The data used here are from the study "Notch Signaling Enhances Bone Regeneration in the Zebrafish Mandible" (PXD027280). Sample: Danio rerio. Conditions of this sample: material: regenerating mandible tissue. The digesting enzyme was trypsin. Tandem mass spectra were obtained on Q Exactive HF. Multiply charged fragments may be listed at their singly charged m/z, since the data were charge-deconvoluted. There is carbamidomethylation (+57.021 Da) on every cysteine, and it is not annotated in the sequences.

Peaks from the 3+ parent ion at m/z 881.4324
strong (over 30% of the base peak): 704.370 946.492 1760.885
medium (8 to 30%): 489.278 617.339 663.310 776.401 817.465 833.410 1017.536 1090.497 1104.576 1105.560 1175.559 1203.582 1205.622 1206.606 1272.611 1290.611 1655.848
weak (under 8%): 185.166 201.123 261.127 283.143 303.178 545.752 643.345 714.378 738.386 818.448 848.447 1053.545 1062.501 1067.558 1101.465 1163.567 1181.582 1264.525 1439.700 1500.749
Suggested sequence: VYREDIGPCLSFTSAELSQSVQR (0.99)
Modifications: only the fixed ones
Molecular formula: C113H180N32O39S
Theoretical neutral mass: 2641.2806 Da
Precursor mass error: -2.0 ppm
Cleavages seen: 15 of 22
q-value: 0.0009
Protein: Guanine nucleotide exchange factor for Rab-3A isoform X1 (rab3il1, A0A8M9PH17)
Residues: 292-314
Observed mass: 2641.275 Da
Ion assignments:
internal LS 201.12
y2 303.18
y4 489.28
b9²⁺ 545.75
y5 617.34
b5 663.31
y6 704.37
b6 776.40
y7 817.47
b7 833.41
y8 946.49
y9 1017.54
a9 1062.50
b9 1090.50
y10 1104.58
y21-H2O²⁺ 1181.58
b10 1203.58
y11 1205.62
b11-H2O 1272.61
b11 1290.61
y13 1439.70